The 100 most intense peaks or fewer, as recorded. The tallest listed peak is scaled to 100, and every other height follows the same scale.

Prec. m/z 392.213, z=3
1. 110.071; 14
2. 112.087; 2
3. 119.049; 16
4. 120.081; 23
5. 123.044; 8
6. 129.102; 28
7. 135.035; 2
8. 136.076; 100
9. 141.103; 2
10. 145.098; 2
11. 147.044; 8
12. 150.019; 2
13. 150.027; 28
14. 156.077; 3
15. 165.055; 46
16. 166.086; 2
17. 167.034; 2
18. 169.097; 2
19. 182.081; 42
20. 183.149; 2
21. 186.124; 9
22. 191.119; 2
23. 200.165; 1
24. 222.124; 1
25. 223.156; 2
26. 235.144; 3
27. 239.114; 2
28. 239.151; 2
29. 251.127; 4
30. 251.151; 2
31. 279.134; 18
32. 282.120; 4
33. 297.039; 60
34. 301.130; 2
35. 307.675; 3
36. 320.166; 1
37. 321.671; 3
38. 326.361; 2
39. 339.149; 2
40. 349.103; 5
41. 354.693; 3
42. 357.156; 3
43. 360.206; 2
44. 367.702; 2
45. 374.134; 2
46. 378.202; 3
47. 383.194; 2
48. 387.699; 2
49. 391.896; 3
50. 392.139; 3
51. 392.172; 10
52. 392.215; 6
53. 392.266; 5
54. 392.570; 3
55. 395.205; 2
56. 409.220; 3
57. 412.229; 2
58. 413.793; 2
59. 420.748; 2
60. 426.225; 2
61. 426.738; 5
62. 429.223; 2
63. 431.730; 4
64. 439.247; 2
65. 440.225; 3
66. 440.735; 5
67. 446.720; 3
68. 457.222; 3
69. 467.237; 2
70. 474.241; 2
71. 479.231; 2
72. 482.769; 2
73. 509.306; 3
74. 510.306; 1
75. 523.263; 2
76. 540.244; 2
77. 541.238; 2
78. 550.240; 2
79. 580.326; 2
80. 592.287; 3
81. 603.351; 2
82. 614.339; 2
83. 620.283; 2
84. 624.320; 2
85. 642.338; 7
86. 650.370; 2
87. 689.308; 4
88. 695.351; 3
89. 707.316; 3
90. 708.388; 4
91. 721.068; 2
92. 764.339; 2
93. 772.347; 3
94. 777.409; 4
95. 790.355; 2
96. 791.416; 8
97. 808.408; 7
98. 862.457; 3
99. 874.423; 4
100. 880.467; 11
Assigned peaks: 182.081 -> y1 +Y, 186.124 -> b2 +GK, 467.237 -> b5 +SGH, 580.326 -> b6 +I, 354.693 -> b7(2+) +Q, 880.467 -> b9 +TA, 440.735 -> b9(2+), 169.097 -> b2-NH3, 791.416 -> b8-H2O, 862.457 -> b9-H2O, 431.730 -> b9-H2O(2+), 392.215 -> parent(3+), 282.120 -> internal SGH, 395.205 -> internal SGHI, 110.071 -> imm. H, 136.076 -> imm. Y
Assignment: GKSGHIQTALY (secure)
Mods: none | Formula: C52H83N15O16 | Intensity explained: 34% | Backbone bonds with an ion: 6 of 10 | Protein match: Monoacylglycerol lipase ABHD2 (ABHD2, P08910) | Protein positions: 73-83 | Species: Homo sapiens

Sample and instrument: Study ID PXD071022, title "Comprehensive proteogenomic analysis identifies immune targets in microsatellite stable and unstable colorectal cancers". The sample derives from Homo sapiens. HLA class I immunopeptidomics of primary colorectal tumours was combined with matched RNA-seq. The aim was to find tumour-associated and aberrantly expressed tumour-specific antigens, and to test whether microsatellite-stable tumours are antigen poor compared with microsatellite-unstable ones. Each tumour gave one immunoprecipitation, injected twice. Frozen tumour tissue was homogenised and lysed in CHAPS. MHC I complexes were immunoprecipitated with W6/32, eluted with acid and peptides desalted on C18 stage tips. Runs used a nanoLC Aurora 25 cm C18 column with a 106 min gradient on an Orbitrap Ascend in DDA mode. Recorded for this sample: material: primary tumor tissue (colon); clinical group: colorectal adenocarcinoma; extract: HLA class I peptides (W6/32 immunoprecipitation). The workflow contained no protease digestion step. Instrument of acquisition: Orbitrap Ascend.